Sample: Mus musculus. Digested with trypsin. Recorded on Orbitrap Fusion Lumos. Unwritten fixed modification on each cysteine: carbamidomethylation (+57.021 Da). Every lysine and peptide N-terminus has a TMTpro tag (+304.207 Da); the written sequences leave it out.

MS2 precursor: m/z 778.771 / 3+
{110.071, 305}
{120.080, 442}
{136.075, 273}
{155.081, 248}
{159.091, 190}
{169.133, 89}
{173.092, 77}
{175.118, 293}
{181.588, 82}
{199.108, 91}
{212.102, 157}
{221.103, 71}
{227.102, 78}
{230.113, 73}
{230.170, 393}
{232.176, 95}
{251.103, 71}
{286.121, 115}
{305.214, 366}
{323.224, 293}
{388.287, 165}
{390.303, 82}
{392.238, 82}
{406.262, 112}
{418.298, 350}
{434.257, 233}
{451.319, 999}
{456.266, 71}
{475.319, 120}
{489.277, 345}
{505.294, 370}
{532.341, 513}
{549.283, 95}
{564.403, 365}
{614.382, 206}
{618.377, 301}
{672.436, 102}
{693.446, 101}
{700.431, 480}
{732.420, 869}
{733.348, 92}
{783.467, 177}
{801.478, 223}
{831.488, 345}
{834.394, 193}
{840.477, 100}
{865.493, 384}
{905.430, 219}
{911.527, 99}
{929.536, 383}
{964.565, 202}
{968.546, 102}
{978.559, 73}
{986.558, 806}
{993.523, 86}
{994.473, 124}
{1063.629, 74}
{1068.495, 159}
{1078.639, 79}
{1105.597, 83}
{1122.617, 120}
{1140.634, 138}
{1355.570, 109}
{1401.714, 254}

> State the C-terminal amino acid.
Lysine (K).

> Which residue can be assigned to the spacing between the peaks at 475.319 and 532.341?
The distance between the peaks is 57.022, which fits the residue mass of glycine (G), 57.021.

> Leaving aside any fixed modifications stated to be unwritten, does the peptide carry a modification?
No modifications to list.

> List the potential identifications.
IGGPATQGPGMVVGDELK
Confidence: 0.99

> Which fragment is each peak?
212.102 = GGP internal; 286.121 = PGM internal; 305.214 = cleaved tag; 390.303 = a1; 418.298 = b1; 451.319 = y1; 475.319 = b2; 532.341 = b3; 564.403 = y2; 672.436 = a5; 693.446 = y3; 700.431 = b5; 783.467 = b6-H2O; 801.478 = b6; 865.493 = y5; 911.527 = b7-H2O; 929.536 = b7; 964.565 = y6; 968.546 = b8-H2O; 986.558 = b8; 1063.629 = y7; 1122.617 = b10-H2O; 1140.634 = b10

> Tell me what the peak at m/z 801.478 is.
mz=801.478; ion=b6; description=the first 6 residues (IGGPAT), charge 1+

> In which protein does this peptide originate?
Protein transport protein Sec23A (Sec23a, Q01405), residues 290 to 307.

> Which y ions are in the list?
y1, y2, y3, y5, y6 and y7.